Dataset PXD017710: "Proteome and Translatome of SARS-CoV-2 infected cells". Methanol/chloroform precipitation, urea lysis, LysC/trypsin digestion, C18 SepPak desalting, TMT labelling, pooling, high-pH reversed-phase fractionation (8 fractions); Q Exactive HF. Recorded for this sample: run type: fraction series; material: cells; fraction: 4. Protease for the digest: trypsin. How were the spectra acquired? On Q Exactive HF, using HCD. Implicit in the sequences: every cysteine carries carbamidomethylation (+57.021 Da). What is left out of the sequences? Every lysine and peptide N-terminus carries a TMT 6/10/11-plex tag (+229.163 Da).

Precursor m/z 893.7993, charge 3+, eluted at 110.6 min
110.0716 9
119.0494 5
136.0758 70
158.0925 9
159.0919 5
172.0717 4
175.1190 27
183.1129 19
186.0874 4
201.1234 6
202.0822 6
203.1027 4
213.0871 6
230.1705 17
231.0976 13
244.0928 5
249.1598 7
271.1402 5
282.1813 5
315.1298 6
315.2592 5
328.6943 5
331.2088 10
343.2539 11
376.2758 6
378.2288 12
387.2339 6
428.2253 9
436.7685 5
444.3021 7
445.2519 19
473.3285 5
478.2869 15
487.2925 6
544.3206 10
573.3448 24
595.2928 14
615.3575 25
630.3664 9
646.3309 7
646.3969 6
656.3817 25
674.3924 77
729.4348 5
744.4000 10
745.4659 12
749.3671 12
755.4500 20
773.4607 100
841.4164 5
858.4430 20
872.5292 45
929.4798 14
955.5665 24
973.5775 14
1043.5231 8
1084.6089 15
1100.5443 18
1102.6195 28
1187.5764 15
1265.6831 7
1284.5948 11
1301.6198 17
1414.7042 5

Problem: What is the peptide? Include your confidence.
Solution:
1. LTETVVTEYLNSGNANEAVNGVR (high)

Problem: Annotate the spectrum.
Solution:
136.0758  imm(Y)
158.0925  y1-NH3
172.0717  int GN
175.1190  y1
183.1129  int TV-H2O
186.0874  int NA
201.1234  int TV
202.0822  int NS
203.1027  int TE-CO
213.0871  int TE-H2O
230.1705  tag ion
231.0976  int TE
244.0928  int NE
271.1402  int VNG
315.1298  int ANE
315.2592  a1
331.2088  y3
343.2539  b1
428.2253  y4-NH3
444.3021  b2
445.2519  y4
544.3206  y5
573.3448  b3
615.3575  y6
646.3969  a4
656.3817  b4-H2O
674.3924  b4
744.4000  y7
745.4659  a5
755.4500  b5-H2O
773.4607  b5
841.4164  y8-NH3
858.4430  y8
872.5292  b6
929.4798  y9
955.5665  b7-H2O
973.5775  b7
1043.5231  y10
1084.6089  b8-H2O
1100.5443  y11
1102.6195  b8
1187.5764  y12
1265.6831  b9
1284.5948  y13-NH3
1301.6198  y13
1414.7042  y14